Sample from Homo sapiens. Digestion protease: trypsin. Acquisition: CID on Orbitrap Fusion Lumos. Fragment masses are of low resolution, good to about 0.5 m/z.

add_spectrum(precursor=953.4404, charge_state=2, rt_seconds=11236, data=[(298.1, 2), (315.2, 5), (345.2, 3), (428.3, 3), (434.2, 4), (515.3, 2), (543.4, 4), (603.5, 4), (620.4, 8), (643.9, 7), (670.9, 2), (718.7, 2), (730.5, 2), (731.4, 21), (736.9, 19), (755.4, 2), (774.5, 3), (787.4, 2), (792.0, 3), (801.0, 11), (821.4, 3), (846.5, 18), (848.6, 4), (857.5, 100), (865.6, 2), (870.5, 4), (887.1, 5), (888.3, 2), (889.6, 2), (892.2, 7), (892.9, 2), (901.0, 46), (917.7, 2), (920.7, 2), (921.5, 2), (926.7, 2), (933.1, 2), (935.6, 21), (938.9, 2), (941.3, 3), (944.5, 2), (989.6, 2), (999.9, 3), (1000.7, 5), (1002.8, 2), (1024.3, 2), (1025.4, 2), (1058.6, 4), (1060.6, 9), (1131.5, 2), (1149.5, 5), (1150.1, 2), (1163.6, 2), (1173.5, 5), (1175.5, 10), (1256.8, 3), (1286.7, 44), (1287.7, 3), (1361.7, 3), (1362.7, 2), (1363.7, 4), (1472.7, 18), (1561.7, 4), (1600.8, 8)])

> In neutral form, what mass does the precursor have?
From (m/z − 1.00728) × 2 we get 1904.866 Da.

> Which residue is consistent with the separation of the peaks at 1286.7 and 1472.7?
The step is 186.0; tryptophan (W) has residue mass 186.1 and matches it.

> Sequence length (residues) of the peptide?
A total of 15 residues.

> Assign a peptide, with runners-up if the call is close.
(tmt)-DPTGMDPDDIWQLSS (almost certain)

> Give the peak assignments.
345.2: b1, 434.2: y4, 515.3: a3, 543.4: b3, 620.4: y5, 731.4: b5, 846.5: b6, 848.6: y7, 1058.6: b8, 1060.6: y9, 1173.5: b9, 1175.5: y10, 1286.7: b10, 1287.7: b10 isotope, 1363.7: y12, 1472.7: b11, 1561.7: y14, 1600.8: b12

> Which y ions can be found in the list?
y4, y5, y7, y9, y10, y12 and y14.

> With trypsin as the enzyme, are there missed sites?
None present.

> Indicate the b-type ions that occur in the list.
b1, b3, b5, b6, b8, b9, b10, b11 and b12.